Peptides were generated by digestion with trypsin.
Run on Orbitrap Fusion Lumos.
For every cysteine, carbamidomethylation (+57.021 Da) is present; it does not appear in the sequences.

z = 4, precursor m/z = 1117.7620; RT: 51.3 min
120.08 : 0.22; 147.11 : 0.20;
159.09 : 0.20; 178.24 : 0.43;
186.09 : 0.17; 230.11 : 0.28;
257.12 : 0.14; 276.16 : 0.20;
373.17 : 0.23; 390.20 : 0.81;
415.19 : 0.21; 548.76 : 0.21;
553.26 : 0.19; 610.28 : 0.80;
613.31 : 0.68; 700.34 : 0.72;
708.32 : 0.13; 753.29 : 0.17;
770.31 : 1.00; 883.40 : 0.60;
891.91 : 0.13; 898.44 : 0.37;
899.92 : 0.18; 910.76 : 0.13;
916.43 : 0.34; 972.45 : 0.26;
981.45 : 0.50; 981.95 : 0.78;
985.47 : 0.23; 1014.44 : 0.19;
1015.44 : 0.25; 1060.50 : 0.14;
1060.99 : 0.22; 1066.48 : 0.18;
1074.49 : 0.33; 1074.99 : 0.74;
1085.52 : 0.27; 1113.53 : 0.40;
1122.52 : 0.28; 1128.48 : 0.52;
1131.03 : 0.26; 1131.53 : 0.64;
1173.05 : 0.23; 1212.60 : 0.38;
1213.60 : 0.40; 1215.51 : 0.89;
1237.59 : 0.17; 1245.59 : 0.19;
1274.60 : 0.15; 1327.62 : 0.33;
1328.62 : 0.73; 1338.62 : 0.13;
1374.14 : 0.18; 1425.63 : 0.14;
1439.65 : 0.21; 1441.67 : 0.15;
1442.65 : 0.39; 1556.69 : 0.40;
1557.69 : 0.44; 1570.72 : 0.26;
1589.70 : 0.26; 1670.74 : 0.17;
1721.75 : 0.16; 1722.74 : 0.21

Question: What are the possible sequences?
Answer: RVGANDSPTSQVDNDNKYW(ox)IAQGQAM(ox)FNLSNMLCGYNEK [very likely, 85%]; or RVGANDSPTSQVDNDNKYWIAQGQAM(ox)FNLSNM(ox)LCGYNEK [long shot, 5%]
The peaks do not settle the modification site.

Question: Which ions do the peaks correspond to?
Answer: b2-NH3(2+) 120.08 | y1 147.11 | imm(W) 159.09 | AN internal 186.09 | AQG internal 257.12 | y2 276.16 | y3-NH3 373.17 | y3 390.20 | y4 553.26 | y5 610.28 | b6 613.31 | b7 700.34 | y6-NH3 753.29 | y6 770.31 | y7 883.40 | b9 898.44 | b17(2+) 899.92 | b18-H2O(2+) 972.45 | b18(2+) 981.45 | b18(2+) M+1 981.95 | b10 985.47 | y8 1014.44 | b11 1113.53 | y9 1128.48 | b12 1212.60 | b12 M+1 1213.60 | y10 1215.51 | b13 1327.62 | y12-NH3 1425.63 | b14 1441.67 | y12 1442.65 | b15 1556.69 | b15 M+1 1557.69 | b28(2+) 1570.72 | y13 1589.70 | b16 1670.74

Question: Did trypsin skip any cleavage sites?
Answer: Missed cleavage count: 2; located after R1 and K17.